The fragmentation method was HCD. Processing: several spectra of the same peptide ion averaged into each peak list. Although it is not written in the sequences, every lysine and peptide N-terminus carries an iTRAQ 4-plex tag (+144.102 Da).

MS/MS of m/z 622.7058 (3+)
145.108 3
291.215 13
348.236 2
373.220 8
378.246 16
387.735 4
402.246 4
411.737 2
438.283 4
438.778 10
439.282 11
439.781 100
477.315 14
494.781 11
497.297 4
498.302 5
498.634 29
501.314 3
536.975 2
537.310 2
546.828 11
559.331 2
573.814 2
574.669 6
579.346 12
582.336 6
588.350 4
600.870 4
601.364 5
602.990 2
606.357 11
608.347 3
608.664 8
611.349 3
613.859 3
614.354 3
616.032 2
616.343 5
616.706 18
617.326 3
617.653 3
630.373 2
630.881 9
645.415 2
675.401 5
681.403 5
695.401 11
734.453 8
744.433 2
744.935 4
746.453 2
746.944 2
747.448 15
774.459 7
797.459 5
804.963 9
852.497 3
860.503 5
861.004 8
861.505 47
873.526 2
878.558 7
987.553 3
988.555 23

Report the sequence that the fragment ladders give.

The precursor sits at m/z 622.7058 with charge 3+, so the neutral mass is 1865.096 Da.

In the y series, reading runs from the C-terminus and begins at water plus a proton (19.018):
y1 291.215: +272.197 = K(+144.10)
y2 378.246: +87.031 = S
y3 477.315: +99.069 = V
y4 606.357: +129.042 = E
y5 878.558: +272.201 = K(+144.10)
Last y ion to MH+: 987.54 = a gap of unknown composition

We read the b series from the N-terminus, starting from a proton (1.007):
b2 373.220: +372.213 = a gap (could be D + L/I, or E + V, or M + P, after taking off the terminal +144.10, in either order)
b3 645.415: +272.195 = K(+144.10)
b4 774.459: +129.044 = E
b5 873.526: +99.067 = V
b6 988.555: +115.029 = D

Sequence with mass gaps: [372.213 Da]KEVDKEVSK.

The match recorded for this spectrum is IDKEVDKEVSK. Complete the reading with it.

(+144.10)-ID weighs 372.213, for the gap of 372.213.
The peptide's calculated mass is 1865.096 Da.

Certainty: 0.99
Ions assigned: y1+ = 291.215 | y2+ = 378.246 | y3+ = 477.315 | y4+ = 606.357 | y5+ = 878.558 | y5++ = 439.781 | y6++ = 497.297 | y7++ = 546.828 | y8++ = 611.349 | y9++ = 747.448 | y9+++ = 498.634 | y10++ = 804.963 | y10+++ = 536.975 | b2+ = 373.220 | b3+ = 645.415 | b4+ = 774.459 | b4++ = 387.735 | b5+ = 873.526 | b6+ = 988.555 | b6++ = 494.781 | b7++ = 630.881 | b8++ = 695.401 | b9++ = 744.935 | y4-H2O+ = 588.350 | precursor-H2O+++ = 616.706 | internal KE = 402.246 | internal KEV = 501.314 | internal DKEV = 616.343 | cleaved tag = 145.108 | y10+++ 13C = 537.310